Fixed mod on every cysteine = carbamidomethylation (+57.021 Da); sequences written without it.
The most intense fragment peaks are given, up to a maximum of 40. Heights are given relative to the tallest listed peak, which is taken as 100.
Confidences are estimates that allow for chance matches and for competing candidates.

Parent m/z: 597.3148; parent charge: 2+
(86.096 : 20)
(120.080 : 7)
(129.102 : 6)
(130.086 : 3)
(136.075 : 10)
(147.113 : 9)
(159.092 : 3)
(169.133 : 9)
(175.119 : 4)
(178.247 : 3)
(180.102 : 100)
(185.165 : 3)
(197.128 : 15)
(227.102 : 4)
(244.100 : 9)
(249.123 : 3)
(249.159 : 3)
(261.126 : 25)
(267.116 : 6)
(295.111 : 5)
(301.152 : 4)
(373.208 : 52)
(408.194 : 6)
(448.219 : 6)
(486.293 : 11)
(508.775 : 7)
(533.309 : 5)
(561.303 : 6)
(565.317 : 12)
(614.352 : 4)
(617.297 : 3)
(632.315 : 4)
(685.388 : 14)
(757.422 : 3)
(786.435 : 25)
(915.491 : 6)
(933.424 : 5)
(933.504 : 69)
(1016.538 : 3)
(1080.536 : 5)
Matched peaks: 147.113 = y1+, 373.208 = y3+, 486.293 = y4+, 614.352 = y5+, 685.388 = y6+, 786.435 = y7+, 933.504 = y8+, 1080.536 = y9+, 261.126 = b2+, 408.194 = b3+, 129.102 = y1-H2O+, 130.086 = y1-NH3+, 915.491 = y8-H2O+, 1016.538 = y9-CH4SO+, 197.128 = b2-CH4SO+, 757.422 = b7-CH4SO+, 565.317 = precursor-CH4SO++, 227.102 = PE internal, 249.123 = FT internal, 267.116 = M(ox)F-CO internal, 295.111 = M(ox)F internal, 301.152 = TAQ internal, 448.219 = FTAQ internal, 86.096 = imm L/I, 120.080 = imm F
Putative peptide: LM(ox)FTAQLPEK
ID confidence: near certain, 99%
PTMs: oxidation on M2 | Molecular formula: C54H88N12O16S | Theoretical neutral mass: 1192.6162 Da | Error: -1.0 ppm | Matched intensity: 65% | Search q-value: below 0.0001 | Protein match: 1-deoxy-D-xylulose-5-phosphate synthase (dxs, A0A2A6EHL3) | Residues: 467-476 | Order taken from the database: P8-E9

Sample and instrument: Source organism: Prevotella intermedia ATCC 25611 = DSM 20706. Conditions of this sample: strain: ATCC 25611. The protease here was trypsin. Source instrument: Orbitrap Fusion Lumos.